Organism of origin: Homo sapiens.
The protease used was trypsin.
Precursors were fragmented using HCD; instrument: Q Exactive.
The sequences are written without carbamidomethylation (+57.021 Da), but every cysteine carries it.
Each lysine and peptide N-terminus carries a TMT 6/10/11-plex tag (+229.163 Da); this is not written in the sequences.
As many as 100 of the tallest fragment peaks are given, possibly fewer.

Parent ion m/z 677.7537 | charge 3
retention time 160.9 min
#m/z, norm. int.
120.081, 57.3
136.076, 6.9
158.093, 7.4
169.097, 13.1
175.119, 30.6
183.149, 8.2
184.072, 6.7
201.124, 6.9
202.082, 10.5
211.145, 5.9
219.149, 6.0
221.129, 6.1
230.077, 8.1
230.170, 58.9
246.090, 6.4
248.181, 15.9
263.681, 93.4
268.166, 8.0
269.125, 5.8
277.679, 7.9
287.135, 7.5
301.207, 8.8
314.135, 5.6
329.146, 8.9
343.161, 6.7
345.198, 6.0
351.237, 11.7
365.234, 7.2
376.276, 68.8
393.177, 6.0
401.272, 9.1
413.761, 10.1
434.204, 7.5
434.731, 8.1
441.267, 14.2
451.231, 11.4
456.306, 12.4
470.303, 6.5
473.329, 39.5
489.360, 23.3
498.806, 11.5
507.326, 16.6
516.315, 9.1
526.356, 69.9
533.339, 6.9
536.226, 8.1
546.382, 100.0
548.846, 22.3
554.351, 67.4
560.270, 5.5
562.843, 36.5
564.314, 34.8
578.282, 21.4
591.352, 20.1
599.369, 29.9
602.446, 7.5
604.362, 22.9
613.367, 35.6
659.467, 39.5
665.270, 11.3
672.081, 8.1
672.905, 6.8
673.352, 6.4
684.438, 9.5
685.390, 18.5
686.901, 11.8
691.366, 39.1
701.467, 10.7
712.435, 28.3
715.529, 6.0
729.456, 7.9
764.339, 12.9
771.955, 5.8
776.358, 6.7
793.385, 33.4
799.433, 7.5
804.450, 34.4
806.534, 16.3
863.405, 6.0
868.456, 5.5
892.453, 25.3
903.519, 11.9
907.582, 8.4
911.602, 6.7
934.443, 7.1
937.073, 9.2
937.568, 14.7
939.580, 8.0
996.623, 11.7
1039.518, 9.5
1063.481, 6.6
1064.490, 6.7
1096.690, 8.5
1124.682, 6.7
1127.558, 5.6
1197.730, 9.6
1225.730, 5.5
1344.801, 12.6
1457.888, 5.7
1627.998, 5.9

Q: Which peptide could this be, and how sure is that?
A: FRPVPLGQTFLGIK [almost certain, 99%]

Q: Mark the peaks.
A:
- 120.081: immonium F
- 230.170: intact tag
- 268.166: internal PLG
- 269.125: internal GQT-H2O
- 287.135: internal GQT
- 365.234: b4++
- 376.276: y1
- 413.761: b5++
- 434.204: internal GQTF
- 470.303: b6++
- 489.360: y2
- 516.315: b2-NH3
- 533.339: b2
- 546.382: y3
- 562.843: b8++
- 604.362: b9-H2O++
- 613.367: b9++
- 659.467: y4
- 672.081: precursor-NH3+++
- 686.901: b10++
- 701.467: a4
- 712.435: b4-NH3
- 729.456: b4
- 771.955: b12++
- 806.534: y5
- 907.582: y6
- 996.623: b7
- 1096.690: a8
- 1124.682: b8
- 1197.730: a9
- 1225.730: b9

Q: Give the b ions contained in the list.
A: b2, b4, b5, b6, b7, b8, b9, b10 and b12.